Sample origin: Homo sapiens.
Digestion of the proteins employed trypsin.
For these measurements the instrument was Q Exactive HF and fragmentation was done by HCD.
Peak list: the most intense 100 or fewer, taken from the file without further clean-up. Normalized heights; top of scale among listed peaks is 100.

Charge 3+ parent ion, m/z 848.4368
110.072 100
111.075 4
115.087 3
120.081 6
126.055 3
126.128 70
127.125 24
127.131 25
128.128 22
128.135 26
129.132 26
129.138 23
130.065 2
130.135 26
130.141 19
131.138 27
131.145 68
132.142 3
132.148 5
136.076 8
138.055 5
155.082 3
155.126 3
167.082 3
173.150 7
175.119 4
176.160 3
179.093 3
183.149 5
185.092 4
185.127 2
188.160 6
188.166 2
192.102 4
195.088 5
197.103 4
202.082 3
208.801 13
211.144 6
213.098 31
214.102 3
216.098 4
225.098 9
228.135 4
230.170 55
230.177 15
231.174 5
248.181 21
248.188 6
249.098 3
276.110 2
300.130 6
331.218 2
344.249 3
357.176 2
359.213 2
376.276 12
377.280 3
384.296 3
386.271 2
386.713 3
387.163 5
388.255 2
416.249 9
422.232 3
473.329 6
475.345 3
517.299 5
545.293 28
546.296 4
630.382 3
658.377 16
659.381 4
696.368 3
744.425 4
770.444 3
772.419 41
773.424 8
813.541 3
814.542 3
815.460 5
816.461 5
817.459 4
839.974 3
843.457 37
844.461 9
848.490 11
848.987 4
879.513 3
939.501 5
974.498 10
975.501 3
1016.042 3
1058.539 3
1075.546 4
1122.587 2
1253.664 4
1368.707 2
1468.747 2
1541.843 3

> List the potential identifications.
[TMT6plex]-WELNAMTTNSNISRPIVSSHG
Probability: 99%
Lower-ranked matches: none

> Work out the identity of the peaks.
[(213.098, "y2"), (300.130, "y3"), (387.163, "y4"), (696.368, "y7"), (939.501, "y9"), (1253.664, "y12"), (1468.747, "y14"), (416.249, "b1"), (545.293, "b2"), (658.377, "b3"), (772.419, "b4"), (843.457, "b5"), (974.498, "b6"), (1075.546, "b7"), (1122.587, "b18^2+"), (195.088, "y2-H2O"), (388.255, "a1"), (517.299, "a2"), (630.382, "a3"), (744.425, "a4"), (815.460, "a5"), (183.149, "int(PI-CO)"), (197.103, "int(SH-CO)"), (202.082, "int(NS)"), (211.144, "int(PI)"), (216.098, "int(TN)"), (225.098, "int(SH)"), (228.135, "int(LN)"), (357.176, "int(ELN)"), (110.072, "imm H"), (230.170, "cleaved tag"), (126.128, "tag reporter"), (127.125, "tag reporter"), (127.131, "tag reporter"), (128.128, "tag reporter"), (128.135, "tag reporter"), (129.132, "tag reporter"), (129.138, "tag reporter"), (130.135, "tag reporter"), (130.141, "tag reporter"), (131.138, "tag reporter"), (131.145, "tag reporter"), (111.075, "imm H iso1"), (132.142, "tag reporter iso1"), (132.148, "tag reporter iso1"), (214.102, "y2 iso1"), (231.174, "cleaved tag iso1"), (546.296, "b2 iso1"), (659.381, "b3 iso1"), (773.424, "b4 iso1"), (844.461, "b5 iso1"), (975.501, "b6 iso1")]

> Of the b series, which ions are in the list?
b1, b2, b3, b4, b5, b6, b7 and b18.

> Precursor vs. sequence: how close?
Theoretical m/z 848.4340; mass error +3.3 ppm.